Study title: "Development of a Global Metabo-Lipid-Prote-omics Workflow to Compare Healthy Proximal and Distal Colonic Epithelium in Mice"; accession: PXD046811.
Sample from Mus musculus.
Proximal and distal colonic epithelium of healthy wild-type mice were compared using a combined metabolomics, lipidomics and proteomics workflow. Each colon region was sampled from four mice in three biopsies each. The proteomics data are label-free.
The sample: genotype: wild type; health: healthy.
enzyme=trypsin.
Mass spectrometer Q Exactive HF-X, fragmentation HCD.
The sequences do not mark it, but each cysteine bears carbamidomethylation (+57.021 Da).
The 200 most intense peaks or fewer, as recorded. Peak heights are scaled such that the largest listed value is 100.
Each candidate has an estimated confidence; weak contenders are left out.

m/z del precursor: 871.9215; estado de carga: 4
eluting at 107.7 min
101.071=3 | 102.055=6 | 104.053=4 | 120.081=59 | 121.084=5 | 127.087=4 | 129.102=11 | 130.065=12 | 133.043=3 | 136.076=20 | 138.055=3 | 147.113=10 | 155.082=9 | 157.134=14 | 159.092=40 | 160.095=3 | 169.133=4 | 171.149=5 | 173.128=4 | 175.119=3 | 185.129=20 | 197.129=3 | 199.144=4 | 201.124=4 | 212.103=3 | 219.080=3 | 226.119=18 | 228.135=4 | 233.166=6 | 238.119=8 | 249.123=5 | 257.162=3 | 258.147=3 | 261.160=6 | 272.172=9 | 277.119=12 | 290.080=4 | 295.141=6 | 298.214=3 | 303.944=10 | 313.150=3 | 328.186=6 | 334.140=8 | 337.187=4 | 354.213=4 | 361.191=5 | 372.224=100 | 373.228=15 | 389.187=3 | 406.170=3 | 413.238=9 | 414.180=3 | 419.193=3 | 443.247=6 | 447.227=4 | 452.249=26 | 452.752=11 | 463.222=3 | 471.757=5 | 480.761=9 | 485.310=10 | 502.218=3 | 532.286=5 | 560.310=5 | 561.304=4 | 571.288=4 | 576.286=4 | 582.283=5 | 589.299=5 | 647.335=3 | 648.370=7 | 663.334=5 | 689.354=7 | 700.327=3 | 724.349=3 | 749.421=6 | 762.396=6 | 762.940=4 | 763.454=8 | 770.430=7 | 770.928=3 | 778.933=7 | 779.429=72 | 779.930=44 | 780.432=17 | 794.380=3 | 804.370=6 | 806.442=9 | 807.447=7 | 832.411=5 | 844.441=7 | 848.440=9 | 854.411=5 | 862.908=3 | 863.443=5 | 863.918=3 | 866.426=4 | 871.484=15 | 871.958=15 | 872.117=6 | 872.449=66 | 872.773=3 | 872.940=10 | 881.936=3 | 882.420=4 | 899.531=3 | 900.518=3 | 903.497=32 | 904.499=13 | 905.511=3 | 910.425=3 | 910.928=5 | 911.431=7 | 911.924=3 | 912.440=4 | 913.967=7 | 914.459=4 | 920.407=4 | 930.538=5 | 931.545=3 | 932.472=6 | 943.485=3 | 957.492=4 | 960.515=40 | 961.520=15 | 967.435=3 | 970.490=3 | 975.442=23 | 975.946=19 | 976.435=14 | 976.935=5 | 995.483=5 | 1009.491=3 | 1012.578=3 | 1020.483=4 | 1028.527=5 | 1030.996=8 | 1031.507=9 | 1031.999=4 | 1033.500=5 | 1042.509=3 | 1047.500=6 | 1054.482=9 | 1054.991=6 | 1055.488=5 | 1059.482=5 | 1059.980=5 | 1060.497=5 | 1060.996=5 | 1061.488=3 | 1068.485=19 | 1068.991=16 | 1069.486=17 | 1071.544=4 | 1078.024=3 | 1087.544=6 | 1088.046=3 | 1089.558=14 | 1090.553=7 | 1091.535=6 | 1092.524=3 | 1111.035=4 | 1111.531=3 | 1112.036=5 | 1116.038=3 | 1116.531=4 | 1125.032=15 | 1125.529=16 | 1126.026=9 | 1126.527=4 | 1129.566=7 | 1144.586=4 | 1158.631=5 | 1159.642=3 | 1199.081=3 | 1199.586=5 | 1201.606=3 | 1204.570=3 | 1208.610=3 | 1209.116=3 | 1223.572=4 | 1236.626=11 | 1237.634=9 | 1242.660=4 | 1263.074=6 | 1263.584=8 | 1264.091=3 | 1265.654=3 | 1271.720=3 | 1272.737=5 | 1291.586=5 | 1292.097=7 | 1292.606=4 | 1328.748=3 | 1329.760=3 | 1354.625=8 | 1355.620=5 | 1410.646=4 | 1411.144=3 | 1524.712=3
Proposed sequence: ALLDFEDKN[Deamidated]GDKVMAGDEWLFEGPGTYIPQK
Confidence: 95%
Molecular formula: C158H234N36O51S | Calculated monoisotopic mass: 3483.6544 Da | Precursor mass error: +0.7 ppm | Share of listed intensity explained: 54% | Cleavages seen: 22 of 30 | Source protein: Major vault protein (Mvp, Q9EQK5) | Taxon: Mus musculus | Observed mass: 3483.657 Da | Order not shown by the fragments: A1-L2, D11-D17, P29-Q30
Ion assignments: 101.071 immonium Q, 102.055 immonium E, 104.053 immonium M, 120.081 immonium F, 121.084 immonium F 13C, 127.087 int. GP-CO, 129.102 y1-H2O, 136.076 immonium Y, 147.113 y1, 155.082 int. GP, 157.134 a2, 159.092 immonium W, 160.095 immonium W 13C, 185.129 b2, 212.103 int. GPG, 226.119 int. PQ, 233.166 int. LF-CO, 249.123 int. FE-CO, 257.162 y2-H2O, 258.147 y2-NH3, 261.160 int. LF, 277.119 int. FE, 298.214 b3, 313.150 int. GPGT, 334.140 int. FEG, 354.213 y3-H2O, 372.224 y3, 373.228 y3 13C, 413.238 b4, 419.193 int. PGTY, 443.247 y8-H2O++, 447.227 int. LFEG, 452.249 y8++, 452.752 y8++ 13C, 471.757 y9-H2O++, 480.761 y9++, 485.310 y4, 560.310 b5, 576.286 int. EWLF, 648.370 y5, 689.354 b6, 749.421 y6, 794.380 y21+++, 804.370 b7, 806.442 y7, 807.447 y7 13C, 903.497 y8, 904.499 y8 13C, 910.425 y16-NH3++, 910.928 b17++, 911.431 b17++ 13C, 932.472 b8, 943.485 y9-NH3, 960.515 y9, 961.520 y9 13C, 975.442 b18++, 975.946 b18++ 13C, 1047.500 b9, 1059.482 b19-H2O++, 1059.980 b19-H2O++ 13C, 1068.485 b19++, 1068.991 b19++ 13C, 1069.486 b19++ 13C2, 1071.544 y10-H2O, 1089.558 y10, 1090.553 y10 13C, 1125.032 b20++, 1125.529 b20++ 13C, 1126.026 b20++ 13C2, 1126.527 b20++ 13C3, 1236.626 y11, 1237.634 y11 13C, 1263.074 b22++, 1263.584 b22++ 13C, 1264.091 b22++ 13C2, 1291.586 b23++, 1292.097 b23++ 13C, 1292.606 b23++ 13C2, 1410.646 b26-NH3++, 1411.144 b26-NH3++ 13C